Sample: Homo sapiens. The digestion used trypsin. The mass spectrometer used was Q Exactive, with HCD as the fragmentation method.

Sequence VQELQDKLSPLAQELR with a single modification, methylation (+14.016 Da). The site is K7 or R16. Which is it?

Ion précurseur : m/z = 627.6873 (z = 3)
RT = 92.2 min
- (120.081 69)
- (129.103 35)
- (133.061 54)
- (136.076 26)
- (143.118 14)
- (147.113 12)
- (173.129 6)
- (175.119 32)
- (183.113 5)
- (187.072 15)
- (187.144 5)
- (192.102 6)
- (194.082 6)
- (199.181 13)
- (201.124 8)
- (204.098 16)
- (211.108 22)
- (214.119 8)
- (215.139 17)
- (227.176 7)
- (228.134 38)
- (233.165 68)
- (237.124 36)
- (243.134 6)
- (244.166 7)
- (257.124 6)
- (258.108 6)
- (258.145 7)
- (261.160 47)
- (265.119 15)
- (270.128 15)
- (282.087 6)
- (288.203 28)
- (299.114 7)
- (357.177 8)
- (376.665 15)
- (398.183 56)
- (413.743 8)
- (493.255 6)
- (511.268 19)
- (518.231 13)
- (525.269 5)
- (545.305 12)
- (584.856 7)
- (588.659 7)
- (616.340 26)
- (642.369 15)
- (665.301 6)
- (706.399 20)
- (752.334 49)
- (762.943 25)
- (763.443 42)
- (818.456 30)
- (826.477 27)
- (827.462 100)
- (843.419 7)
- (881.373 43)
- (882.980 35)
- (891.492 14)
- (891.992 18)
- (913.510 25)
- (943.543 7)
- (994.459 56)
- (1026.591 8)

The location is K7: VQELQDK(me)LSPLAQELR. A fit to y1 at 175.119, y2 at 288.203 and y7 at 826.477 is obtained with K7 and not with R16.

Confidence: probable
Close rivals: VQELQD(me)KLSPLAQELR, outside chance
Assigned peaks, taking the likeliest candidate:
y1	175.119
y2	288.203
y4	545.305
y5	616.340
y7	826.477
y7^2+	413.743
y8	913.510
y9	1026.591
y10^2+	584.856
y11^2+	642.369
y12^2+	706.399
y13^2+	762.943
y14^2+	827.462
y15^2+	891.492
b2	228.134
b3	357.177
y14-18^2+	818.456
y15-17^2+	882.980
b2-17	211.108
y13^2+ iso1	763.443
y15^2+ iso1	891.992